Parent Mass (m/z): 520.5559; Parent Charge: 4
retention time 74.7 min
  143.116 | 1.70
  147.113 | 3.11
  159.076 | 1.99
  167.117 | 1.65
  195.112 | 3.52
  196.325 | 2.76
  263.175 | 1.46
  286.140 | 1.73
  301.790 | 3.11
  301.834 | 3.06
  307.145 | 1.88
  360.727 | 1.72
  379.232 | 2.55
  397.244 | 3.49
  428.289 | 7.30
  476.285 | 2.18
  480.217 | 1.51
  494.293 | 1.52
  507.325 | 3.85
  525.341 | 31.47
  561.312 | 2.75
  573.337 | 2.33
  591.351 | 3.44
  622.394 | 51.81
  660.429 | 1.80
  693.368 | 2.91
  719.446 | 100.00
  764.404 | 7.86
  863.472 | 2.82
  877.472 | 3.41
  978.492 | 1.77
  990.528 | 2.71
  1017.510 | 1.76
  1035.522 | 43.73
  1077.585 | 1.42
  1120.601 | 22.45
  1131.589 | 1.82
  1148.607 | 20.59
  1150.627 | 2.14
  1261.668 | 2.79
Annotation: 719.446: y7; 622.394: y6; 1035.522: b11; 525.341: y5; 1148.607: b12; 764.404: b8; 428.289: y4; 195.112: int PP; 147.113: y1; 693.368: b7; 863.472: b9; 379.232: int PPAL; 573.337: int PPPPAL; 476.285: int PPPAL; 159.076: b2; 1131.589: b12-NH3; 978.492: b10; 1017.510: b11-H2O; 286.140: int AVD; 167.117: int PP-CO; 263.175: y5^2
Top hit: ASNGLIHAVDGILVPPPPALK - 99%
Modifications: none
Molecular formula: C96H159N25O26
Precursor error: +2.7 ppm
Share of listed intensity explained: 81%
Neutral mass: 2078.194 Da
Specificity: one end was not made by the enzyme
Order taken from the database: A1-S2, N3-H7, L13-V14, P18-L20

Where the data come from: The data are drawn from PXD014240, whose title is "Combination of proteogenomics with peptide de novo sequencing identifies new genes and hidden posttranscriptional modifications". Source species: Sordaria macrospora. Experimental condition: strain: R19027 (wild type); genotype: wild type; genome: PRJNA391581; material: mycelium; time: 7 days; medium: BMM liquid medium; method: trypsin digestion, pH 8. The proteins had been digested by trypsin.